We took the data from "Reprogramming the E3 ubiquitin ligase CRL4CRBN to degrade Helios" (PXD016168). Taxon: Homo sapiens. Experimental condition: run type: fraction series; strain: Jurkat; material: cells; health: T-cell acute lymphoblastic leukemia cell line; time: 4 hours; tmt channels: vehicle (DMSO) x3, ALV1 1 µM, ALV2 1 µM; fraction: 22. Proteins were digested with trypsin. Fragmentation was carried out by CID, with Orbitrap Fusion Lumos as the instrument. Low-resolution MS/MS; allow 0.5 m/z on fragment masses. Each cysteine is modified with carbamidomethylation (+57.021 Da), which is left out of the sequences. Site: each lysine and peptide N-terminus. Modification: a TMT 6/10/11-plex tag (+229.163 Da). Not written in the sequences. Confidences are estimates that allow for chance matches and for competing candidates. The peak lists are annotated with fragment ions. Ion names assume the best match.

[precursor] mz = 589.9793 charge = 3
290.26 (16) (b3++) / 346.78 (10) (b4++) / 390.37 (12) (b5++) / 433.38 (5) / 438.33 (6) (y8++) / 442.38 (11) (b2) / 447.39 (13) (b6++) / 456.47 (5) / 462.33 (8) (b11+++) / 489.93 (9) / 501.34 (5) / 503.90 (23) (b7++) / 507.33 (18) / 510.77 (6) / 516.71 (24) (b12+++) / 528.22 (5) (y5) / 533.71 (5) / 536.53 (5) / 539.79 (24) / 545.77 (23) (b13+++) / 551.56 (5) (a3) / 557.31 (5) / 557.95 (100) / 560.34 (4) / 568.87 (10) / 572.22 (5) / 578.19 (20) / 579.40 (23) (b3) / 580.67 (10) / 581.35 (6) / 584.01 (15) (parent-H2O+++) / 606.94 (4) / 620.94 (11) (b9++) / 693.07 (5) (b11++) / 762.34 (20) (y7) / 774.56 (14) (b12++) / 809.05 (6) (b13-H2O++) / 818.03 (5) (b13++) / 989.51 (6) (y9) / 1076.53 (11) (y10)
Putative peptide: VIHLSNLPHSGYSD
P(correct): 99%
Modifications: only the fixed ones | Elemental formula: C76[13C]4H123N20[15N]O24 | Matched intensity: 52% | Protein: Matrin-3 (MATR3, P43243) | Position in protein: 497-510 | Protein's organism: Homo sapiens | Peptide ends: one end was not made by the enzyme | Residues the ladder does not order: V1-I2, P8-H9, S10-G11